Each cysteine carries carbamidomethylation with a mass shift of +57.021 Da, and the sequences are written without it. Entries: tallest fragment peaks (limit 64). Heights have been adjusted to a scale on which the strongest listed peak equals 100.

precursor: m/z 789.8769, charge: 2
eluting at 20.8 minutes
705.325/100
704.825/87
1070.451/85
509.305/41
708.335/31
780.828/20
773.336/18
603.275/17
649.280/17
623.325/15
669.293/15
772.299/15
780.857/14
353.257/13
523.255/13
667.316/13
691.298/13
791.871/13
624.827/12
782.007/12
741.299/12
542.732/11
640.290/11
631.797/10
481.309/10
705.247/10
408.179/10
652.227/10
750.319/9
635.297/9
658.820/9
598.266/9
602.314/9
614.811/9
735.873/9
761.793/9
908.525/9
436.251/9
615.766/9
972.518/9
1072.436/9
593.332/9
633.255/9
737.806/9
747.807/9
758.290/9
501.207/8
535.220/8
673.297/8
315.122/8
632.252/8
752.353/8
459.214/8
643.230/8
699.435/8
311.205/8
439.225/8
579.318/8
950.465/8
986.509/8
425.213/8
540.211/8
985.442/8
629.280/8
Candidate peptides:
1) GLPQLPSSCYSVDR (tentative, 60%)
Measured neutral mass: 1577.739 Da
Fragment ions: {"705.325": "y12^2 13C", "704.825": "y12^2", "1070.451": "y9", "509.305": "b5", "752.353": "y13-H2O^2", "459.214": "y4-NH3"}

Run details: The sample originates from Homo sapiens. Sample conditions: strain: HIEC-6; treatment: anti-Golm1 (GP73) antibody pull-down; extract: immunoprecipitation. Protein cleavage by trypsin. The instrument in this experiment was Bruker Daltonics timsTOF series.